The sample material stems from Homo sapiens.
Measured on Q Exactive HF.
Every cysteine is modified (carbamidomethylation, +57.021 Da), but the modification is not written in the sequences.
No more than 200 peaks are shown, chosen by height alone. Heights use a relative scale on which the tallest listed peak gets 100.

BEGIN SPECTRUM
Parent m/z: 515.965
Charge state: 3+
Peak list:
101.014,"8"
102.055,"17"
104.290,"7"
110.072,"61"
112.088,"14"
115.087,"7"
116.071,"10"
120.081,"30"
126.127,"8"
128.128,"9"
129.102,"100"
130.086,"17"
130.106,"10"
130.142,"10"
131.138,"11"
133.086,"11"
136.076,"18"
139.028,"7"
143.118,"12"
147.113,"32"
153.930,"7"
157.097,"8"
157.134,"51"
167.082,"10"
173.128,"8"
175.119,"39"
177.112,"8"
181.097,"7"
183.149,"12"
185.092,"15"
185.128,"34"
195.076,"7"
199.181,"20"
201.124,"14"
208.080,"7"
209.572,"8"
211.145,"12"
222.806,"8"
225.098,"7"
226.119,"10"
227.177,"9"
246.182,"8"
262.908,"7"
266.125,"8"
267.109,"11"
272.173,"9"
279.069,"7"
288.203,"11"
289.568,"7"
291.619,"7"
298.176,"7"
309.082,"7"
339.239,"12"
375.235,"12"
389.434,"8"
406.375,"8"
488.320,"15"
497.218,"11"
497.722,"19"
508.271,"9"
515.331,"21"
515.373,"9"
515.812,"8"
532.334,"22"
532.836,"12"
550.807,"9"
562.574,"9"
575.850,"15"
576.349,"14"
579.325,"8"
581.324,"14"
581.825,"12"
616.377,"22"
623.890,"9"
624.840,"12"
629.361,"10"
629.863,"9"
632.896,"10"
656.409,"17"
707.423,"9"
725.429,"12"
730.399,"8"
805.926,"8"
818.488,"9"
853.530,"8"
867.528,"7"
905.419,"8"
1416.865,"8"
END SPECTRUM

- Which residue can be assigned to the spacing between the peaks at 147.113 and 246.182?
  The match is valine (V): gap 99.069, residue mass 99.068.

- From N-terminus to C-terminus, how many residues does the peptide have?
  A total of 14 residues.

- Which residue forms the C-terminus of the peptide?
  It is lysine (K).

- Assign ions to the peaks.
  129.102 [y1-H2O+], 130.086 [y1-NH3+], 130.106 [y1-H2O+ isotope], 147.113 [y1+], 157.134 [a2+], 185.128 [b2+], 246.182 [y2+], 298.176 [internal ISP], 339.239 [internal PLK], 532.334 [y10-H3PO4++], 532.836 [y10-H3PO4++ isotope], 575.850 [y11-H3PO4++], 576.349 [y11-H3PO4++ isotope], 581.324 [y10++], 581.825 [y10++ isotope], 624.840 [y11++], 656.409 [y6+], 725.429 [y7-H3PO4+], 853.530 [y8-H3PO4+]

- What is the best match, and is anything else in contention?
  IAISPLKS(+79.97)PNKAVK (0.99)

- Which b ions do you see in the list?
  b2.

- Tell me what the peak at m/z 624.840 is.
  The peak at m/z 624.840 comes from y11++, that is, the last 11 residues (SPLKSPNKAVK), charge 2+.

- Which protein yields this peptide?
  Protein lin-54 homolog (LIN54, Q6MZP7), residues 307 to 320.